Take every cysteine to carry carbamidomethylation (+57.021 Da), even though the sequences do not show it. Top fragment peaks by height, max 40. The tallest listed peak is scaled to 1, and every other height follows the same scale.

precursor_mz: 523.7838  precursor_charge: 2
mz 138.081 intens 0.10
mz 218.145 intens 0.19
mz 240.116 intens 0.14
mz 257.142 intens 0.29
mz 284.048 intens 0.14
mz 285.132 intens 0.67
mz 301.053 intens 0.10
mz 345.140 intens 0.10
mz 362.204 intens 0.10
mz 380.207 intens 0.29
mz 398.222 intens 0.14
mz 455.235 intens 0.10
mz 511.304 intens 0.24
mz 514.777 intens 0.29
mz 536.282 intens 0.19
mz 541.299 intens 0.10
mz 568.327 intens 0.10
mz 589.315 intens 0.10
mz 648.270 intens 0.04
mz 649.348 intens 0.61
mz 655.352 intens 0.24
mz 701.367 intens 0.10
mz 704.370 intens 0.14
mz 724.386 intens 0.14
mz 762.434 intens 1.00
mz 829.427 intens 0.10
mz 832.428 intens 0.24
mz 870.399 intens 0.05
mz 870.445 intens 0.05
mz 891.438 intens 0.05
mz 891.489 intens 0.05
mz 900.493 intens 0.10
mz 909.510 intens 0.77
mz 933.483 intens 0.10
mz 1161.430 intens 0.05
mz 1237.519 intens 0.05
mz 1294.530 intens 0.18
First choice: HFLLGSSSAK, probability 99%
PTMs: none
Precursor mass error: -2.5 ppm
Explained intensity: 67%
Bonds covered: 7 of 9
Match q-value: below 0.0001
Observed mass: 1045.553 Da
Peak labels:
mz 138.081 intens 0.10 [n/a]
mz 218.145 intens 0.19 [n/a]
mz 240.116 intens 0.14 [n/a]
mz 257.142 intens 0.29 [a2]
mz 284.048 intens 0.14 [n/a]
mz 285.132 intens 0.67 [b2]
mz 301.053 intens 0.10 [n/a]
mz 345.140 intens 0.10 [n/a]
mz 362.204 intens 0.10 [n/a]
mz 380.207 intens 0.29 [b3-H2O]
mz 398.222 intens 0.14 [b3]
mz 455.235 intens 0.10 [n/a]
mz 511.304 intens 0.24 [b4]
mz 514.777 intens 0.29 [precursor-H2O++]
mz 536.282 intens 0.19 [n/a]
mz 541.299 intens 0.10 [n/a]
mz 568.327 intens 0.10 [b5]
mz 589.315 intens 0.10 [n/a]
mz 648.270 intens 0.04 [n/a]
mz 649.348 intens 0.61 [y7]
mz 655.352 intens 0.24 [b6]
mz 701.367 intens 0.10 [n/a]
mz 704.370 intens 0.14 [n/a]
mz 724.386 intens 0.14 [b7-H2O]
mz 762.434 intens 1.00 [y8]
mz 829.427 intens 0.10 [b8]
mz 832.428 intens 0.24 [n/a]
mz 870.399 intens 0.05 [n/a]
mz 870.445 intens 0.05 [n/a]
mz 891.438 intens 0.05 [n/a]
mz 891.489 intens 0.05 [y9-H2O]
mz 900.493 intens 0.10 [n/a]
mz 909.510 intens 0.77 [y9]
mz 933.483 intens 0.10 [n/a]
mz 1161.430 intens 0.05 [n/a]
mz 1237.519 intens 0.05 [n/a]
mz 1294.530 intens 0.18 [n/a]

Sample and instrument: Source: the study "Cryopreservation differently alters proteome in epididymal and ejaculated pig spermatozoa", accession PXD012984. Sample from Sus scrofa domesticus. The sample: material: spermatozoa. The peptides come from proteins digested with trypsin. The spectra were recorded on TripleTOF 5600.